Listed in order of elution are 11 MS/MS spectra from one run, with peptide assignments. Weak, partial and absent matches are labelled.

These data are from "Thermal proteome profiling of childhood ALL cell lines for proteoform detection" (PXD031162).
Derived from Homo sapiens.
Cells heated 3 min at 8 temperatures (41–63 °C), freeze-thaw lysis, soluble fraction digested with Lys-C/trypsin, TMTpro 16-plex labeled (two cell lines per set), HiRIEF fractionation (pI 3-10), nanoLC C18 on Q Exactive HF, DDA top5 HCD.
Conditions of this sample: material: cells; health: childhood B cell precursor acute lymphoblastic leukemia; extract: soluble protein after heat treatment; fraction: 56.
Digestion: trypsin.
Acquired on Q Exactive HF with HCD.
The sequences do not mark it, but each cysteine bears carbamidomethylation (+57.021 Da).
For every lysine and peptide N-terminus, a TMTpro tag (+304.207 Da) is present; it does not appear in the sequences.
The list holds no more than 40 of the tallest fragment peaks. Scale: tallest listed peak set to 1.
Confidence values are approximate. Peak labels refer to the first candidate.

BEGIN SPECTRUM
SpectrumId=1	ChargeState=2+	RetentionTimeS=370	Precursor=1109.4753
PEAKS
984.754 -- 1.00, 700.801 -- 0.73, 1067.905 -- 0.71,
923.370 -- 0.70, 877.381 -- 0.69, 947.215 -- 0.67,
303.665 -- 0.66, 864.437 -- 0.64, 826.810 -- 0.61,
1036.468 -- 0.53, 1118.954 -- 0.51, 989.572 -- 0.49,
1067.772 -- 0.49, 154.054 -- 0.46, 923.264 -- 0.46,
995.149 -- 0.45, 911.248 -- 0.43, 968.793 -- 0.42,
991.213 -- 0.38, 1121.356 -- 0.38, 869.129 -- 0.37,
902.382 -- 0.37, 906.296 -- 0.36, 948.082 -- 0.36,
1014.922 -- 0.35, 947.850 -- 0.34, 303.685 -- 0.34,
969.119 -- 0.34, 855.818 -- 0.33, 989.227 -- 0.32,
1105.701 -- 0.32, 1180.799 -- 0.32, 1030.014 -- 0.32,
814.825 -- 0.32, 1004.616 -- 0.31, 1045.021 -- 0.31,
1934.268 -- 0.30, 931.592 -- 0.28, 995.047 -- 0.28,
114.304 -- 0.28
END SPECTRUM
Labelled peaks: none made
Call: no confident match

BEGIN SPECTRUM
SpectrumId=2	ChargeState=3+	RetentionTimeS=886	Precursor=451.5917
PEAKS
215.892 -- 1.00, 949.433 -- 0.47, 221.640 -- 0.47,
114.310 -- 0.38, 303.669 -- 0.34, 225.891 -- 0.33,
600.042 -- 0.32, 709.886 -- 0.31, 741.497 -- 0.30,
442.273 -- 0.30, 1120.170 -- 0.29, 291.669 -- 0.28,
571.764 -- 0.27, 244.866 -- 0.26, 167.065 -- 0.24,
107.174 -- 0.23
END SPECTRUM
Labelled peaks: none made
Call: unidentified

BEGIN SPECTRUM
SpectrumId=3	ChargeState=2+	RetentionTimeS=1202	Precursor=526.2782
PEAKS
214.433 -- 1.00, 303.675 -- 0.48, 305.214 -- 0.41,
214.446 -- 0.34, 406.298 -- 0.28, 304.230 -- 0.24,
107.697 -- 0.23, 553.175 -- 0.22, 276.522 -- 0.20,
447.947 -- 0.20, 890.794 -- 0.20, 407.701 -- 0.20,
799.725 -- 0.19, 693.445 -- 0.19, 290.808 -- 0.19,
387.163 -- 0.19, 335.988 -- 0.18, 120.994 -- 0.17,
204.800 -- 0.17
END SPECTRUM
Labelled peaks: none made
Call: no peptide assigned

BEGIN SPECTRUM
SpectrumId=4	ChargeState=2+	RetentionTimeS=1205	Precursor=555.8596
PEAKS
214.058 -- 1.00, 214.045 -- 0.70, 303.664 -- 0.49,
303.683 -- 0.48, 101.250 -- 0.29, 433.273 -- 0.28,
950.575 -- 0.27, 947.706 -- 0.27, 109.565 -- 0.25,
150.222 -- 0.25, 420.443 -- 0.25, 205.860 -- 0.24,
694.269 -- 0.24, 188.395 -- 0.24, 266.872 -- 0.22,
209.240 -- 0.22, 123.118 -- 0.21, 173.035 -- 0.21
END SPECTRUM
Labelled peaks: none made
Call: no reliable match

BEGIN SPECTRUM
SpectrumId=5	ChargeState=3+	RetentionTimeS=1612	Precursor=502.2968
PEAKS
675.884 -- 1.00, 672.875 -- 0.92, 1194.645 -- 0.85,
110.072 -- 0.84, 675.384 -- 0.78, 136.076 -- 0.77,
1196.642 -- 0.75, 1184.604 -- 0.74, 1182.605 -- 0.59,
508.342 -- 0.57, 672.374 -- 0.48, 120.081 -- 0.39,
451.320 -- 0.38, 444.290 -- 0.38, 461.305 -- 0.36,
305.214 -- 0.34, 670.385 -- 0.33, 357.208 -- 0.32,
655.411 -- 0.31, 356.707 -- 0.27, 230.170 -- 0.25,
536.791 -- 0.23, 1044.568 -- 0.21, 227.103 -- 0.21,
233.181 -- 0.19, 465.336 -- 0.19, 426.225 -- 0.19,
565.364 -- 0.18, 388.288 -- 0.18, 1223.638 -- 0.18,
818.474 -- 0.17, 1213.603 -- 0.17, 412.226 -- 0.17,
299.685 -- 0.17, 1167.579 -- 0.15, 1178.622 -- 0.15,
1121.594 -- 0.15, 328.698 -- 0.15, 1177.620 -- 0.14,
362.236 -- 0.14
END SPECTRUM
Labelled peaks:
y_1	451.320
y_2	508.342
y_3	655.411
y_4	818.474
y_6	1044.568
b_3-NH3	670.385
immonium F	120.081
immonium Y	136.076
whole tag	305.214
Call: RPEYFGK
Assignment confidence: very likely, 95%
Modifications: only the fixed ones
Calculated mass: 1503.8695 Da
Cleavages seen: 5 of 6
Order not shown by the fragments: P2-E3

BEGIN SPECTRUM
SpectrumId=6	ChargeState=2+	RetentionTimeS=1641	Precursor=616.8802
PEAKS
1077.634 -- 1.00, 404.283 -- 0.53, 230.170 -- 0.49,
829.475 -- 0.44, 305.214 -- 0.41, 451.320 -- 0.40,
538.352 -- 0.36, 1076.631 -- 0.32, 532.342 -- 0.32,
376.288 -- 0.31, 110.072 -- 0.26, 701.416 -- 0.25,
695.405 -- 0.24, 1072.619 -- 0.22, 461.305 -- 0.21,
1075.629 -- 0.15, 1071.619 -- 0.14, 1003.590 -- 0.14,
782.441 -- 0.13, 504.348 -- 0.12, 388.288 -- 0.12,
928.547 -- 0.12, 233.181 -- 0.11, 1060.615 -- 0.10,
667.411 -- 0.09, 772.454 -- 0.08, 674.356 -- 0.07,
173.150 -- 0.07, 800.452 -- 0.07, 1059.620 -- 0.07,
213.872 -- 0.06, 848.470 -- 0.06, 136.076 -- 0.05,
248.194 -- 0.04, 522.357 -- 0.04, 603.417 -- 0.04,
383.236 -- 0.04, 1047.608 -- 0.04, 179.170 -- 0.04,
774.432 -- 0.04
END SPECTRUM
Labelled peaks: none made
Call: not identified

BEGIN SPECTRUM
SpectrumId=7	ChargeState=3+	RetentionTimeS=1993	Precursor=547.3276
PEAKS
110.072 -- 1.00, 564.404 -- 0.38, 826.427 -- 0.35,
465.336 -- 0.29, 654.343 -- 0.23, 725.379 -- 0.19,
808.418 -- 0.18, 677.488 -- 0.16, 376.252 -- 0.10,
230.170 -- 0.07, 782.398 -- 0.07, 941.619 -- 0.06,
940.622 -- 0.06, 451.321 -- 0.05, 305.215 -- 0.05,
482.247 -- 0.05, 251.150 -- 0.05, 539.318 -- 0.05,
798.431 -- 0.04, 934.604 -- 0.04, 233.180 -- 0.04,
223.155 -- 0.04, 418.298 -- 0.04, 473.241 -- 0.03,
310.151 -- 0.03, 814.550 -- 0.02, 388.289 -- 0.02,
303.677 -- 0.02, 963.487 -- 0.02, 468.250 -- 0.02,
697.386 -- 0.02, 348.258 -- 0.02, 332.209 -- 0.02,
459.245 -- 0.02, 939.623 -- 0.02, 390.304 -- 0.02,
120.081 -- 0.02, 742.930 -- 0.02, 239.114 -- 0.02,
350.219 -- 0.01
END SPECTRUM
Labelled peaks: none made
Call: none found

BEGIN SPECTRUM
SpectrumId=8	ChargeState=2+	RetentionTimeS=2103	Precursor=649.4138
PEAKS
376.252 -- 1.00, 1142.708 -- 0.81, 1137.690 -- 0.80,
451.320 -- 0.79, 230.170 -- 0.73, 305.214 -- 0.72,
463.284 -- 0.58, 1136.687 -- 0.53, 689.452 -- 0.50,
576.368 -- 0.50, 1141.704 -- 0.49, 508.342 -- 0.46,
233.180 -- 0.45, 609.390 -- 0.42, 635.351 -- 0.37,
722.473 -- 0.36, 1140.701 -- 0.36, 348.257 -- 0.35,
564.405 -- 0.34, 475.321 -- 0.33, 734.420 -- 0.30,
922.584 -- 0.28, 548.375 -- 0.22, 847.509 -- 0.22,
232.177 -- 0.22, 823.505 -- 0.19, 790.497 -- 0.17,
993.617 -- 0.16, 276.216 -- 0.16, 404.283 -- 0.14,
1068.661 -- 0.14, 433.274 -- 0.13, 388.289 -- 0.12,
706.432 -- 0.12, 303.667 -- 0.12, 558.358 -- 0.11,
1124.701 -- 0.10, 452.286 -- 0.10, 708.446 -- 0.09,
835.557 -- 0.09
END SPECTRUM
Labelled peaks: none made
Call: unknown

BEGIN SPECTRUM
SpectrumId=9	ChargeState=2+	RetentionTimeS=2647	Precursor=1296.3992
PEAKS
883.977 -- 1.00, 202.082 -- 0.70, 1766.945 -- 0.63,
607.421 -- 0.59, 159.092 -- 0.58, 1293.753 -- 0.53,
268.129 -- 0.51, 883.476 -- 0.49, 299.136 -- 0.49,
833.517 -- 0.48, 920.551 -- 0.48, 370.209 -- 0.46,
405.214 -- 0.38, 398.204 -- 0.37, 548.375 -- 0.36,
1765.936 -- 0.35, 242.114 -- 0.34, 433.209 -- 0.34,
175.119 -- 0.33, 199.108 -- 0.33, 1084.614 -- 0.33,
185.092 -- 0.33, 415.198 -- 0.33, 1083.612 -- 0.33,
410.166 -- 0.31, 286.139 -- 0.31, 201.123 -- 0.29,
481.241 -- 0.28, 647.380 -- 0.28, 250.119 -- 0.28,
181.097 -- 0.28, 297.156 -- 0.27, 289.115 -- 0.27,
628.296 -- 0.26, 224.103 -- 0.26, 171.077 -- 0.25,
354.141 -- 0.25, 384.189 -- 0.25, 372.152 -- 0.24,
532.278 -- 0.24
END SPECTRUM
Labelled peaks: none made
Call: unidentified

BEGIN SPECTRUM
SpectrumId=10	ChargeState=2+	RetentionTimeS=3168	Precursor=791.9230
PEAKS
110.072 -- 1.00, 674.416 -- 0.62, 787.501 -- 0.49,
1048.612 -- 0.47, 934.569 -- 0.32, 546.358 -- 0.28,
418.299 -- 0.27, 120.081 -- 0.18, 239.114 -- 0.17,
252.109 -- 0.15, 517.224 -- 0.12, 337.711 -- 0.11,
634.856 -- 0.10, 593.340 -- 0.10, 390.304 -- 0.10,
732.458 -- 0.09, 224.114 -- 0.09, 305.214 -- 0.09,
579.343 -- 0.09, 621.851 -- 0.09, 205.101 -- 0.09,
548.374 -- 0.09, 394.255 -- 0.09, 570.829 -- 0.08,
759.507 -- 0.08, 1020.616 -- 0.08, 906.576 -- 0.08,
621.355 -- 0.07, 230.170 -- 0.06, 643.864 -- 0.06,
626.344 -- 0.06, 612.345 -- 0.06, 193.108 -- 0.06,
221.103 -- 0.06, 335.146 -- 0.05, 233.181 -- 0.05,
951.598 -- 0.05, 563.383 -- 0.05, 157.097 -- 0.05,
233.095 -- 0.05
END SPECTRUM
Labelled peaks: none made
Call: no confident match

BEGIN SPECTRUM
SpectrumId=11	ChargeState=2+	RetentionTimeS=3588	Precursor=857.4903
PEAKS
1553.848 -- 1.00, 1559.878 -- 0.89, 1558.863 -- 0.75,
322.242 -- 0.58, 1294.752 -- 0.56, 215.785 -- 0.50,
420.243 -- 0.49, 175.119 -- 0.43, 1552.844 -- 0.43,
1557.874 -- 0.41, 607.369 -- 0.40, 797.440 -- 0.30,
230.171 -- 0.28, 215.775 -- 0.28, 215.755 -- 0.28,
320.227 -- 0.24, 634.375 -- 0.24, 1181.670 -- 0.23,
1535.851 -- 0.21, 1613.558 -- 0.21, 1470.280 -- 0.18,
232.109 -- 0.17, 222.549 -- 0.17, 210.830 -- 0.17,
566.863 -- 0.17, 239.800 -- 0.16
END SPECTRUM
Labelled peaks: none made
Call: none found